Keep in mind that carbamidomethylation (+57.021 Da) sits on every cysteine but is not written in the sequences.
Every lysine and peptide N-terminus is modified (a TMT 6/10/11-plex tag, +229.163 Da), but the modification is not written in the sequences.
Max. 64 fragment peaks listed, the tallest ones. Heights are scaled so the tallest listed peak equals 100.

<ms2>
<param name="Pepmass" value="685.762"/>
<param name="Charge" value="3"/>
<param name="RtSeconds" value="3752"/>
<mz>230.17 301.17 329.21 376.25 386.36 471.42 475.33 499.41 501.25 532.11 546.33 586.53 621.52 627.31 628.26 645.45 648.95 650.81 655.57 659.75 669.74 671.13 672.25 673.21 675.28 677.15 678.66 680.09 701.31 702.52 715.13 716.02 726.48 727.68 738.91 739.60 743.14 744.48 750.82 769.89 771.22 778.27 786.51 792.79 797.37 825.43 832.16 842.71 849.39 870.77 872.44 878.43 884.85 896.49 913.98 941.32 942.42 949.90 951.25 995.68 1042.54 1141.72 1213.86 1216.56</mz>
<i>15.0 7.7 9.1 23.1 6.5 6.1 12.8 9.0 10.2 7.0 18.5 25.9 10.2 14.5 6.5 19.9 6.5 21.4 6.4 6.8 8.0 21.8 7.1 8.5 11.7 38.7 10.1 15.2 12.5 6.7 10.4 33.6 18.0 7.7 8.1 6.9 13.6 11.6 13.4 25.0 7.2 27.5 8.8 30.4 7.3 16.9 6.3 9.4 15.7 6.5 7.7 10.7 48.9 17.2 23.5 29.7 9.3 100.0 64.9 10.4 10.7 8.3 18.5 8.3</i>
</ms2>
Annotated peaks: 621.52 (y(9)^2+), 778.27 (y(12)^2+ +TVL), 842.71 (y(13)^2+ +E), 878.43 (y(14)^2+ +A), 301.17 (b(1) +A), 501.25 (b(3) +AE), 701.31 (b(5) +TV), 586.53 (b(7)^2+ +LK), 650.81 (b(8)^2+ +Q), 743.14 (b(10)^2+ +QG), 792.79 (b(11)^2+ +V), 849.39 (b(12)^2+ +L), 884.85 (b(13)^2+ +A), 941.32 (b(14)^2+ +L), 739.60 (y(7)-NH3), 786.51 (a(6)), 680.09 (prec-H2O^3+)
Proposed sequence: AAETVLKQQGVLALR, 99%
Modified residues: only the fixed ones
Formula: C86[13C]8H165N23[15N]2O25
Calculated monoisotopic mass: 2054.2618 Da
Share of listed intensity explained: 29%
Bonds covered: 12 of 14
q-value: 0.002
Protein's organism: Mus musculus
Precursor neutral mass: 2054.264 Da

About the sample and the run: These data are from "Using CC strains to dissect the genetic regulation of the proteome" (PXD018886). Organism(s): Mus musculus. Sample conditions: material: liver; strain: Collaborative Cross inbred strains (mixed); mixed: 10 Collaborative Cross mice of both sexes plus pooled reference channel. The digestion used trypsin. Mass spectrometer Orbitrap Fusion Lumos, fragmentation CID. Fragments were measured at unit resolution, so match them within 0.5 m/z.